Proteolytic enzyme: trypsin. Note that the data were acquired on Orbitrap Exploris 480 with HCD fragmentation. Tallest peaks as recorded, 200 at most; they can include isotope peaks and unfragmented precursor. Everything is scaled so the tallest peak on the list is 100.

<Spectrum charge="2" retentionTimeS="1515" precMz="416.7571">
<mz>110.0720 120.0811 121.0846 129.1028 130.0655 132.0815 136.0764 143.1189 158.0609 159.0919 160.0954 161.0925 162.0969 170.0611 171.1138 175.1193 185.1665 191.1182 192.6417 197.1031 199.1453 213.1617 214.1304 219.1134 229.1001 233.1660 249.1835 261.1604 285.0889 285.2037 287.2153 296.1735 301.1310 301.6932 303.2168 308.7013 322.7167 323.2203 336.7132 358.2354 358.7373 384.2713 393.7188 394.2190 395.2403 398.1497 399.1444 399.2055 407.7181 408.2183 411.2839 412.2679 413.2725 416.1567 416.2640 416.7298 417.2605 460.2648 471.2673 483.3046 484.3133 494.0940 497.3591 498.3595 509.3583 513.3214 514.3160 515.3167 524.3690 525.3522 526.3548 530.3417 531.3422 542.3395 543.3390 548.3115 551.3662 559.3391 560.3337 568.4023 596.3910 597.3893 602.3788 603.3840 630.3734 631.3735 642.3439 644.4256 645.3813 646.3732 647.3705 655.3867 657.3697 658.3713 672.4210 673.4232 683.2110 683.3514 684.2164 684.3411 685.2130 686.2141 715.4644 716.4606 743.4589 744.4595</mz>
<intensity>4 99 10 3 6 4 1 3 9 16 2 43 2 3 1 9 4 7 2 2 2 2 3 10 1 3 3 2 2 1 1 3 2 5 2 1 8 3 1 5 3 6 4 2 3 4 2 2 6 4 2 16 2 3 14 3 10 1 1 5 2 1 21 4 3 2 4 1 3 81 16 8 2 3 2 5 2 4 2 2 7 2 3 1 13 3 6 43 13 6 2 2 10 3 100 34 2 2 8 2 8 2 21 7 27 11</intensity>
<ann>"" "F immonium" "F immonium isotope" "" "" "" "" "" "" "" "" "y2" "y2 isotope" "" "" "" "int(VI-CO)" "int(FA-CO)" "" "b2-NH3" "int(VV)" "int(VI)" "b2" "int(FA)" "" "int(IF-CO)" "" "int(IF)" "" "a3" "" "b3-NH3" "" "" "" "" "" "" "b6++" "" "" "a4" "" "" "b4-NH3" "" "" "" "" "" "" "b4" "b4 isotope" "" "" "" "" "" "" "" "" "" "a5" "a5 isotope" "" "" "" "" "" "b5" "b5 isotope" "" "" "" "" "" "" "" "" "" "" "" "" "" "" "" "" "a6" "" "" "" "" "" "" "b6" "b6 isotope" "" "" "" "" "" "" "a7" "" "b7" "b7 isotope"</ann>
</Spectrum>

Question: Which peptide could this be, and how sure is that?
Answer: GRVVIFAA
Posterior probability: 95%

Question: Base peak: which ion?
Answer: Ion: b6. m/z: 672.4210. Corresponds to the first 6 residues (GRVVIF), charge 1+.

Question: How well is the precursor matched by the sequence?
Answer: The error is +3.6 ppm relative to the theoretical m/z of 416.7556.